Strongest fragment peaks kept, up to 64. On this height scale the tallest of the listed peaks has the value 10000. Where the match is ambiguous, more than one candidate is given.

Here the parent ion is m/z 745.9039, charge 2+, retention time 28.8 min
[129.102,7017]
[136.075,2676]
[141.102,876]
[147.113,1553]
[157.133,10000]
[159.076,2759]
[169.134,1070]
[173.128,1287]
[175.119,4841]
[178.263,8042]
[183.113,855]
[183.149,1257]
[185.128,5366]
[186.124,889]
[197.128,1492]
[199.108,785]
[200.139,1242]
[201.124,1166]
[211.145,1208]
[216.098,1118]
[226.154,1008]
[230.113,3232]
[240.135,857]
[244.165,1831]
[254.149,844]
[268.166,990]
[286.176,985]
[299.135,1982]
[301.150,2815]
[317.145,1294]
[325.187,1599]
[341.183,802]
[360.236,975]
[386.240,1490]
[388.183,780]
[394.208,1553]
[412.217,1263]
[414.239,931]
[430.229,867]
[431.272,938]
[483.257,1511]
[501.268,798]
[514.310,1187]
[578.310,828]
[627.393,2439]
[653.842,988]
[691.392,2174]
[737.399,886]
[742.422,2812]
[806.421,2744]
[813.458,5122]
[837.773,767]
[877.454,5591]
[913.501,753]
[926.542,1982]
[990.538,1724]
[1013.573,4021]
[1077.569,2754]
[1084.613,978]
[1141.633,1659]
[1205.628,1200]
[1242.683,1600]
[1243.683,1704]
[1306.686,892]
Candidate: AITGASLADIM(+15.99)AK(+57.02)R
Estimated confidence: 90%
Mods: oxidation on M11 and carbamidomethylation on K13; Formula: C62H111N19O21S; Calculated mass: 1489.7923 Da; Precursor error: +0.7 ppm; Intensity explained: 62%; Bonds covered: 11 of 13; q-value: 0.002; Protein match: Large ribosomal subunit protein eL24 (RPL24, P83731); Protein positions: 81-94; Residues the ladder does not order: A1-I2, G4-A5
Fragment annotation: 157.133 -> a2; 175.119 -> y1; 185.128 -> b2; 216.098 -> GAS internal; 230.113 -> TGA internal; 268.166 -> b3-H2O; 286.176 -> b3; 317.145 -> TGAS internal; 325.187 -> b4-H2O; 360.236 -> y2; 386.240 -> a5; 414.239 -> b5; 430.229 -> y7-H2O++; 431.272 -> y3; 483.257 -> b6-H2O; 501.268 -> b6; 514.310 -> y4-CH4SO; 578.310 -> y4; 627.393 -> y5-CH4SO; 653.842 -> y12++; 691.392 -> y5; 742.422 -> y6-CH4SO; 806.421 -> y6; 813.458 -> y7-CH4SO; 877.454 -> y7; 913.501 -> b10; 926.542 -> y8-CH4SO; 990.538 -> y8; 1013.573 -> y9-CH4SO; 1077.569 -> y9; 1084.613 -> y10-CH4SO; 1141.633 -> y11-CH4SO; 1205.628 -> y11; 1242.683 -> y12-CH4SO; 1243.683 -> y12-CH4SO 13C; 1306.686 -> y12

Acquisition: Sample organism: Homo sapiens. Recorded for this sample: strain: HEK293T expressing RUNX1-Clu-Myc; genotype: overexpression of RUNX1-Clu-Myc; treatment: MG132 then Lanatoside C; dose: MG132 5 µM; time: MG132 1 h, then Lanatoside C 6 h. Protease for the digest: trypsin. How were the spectra acquired? On Orbitrap Fusion Lumos, using HCD.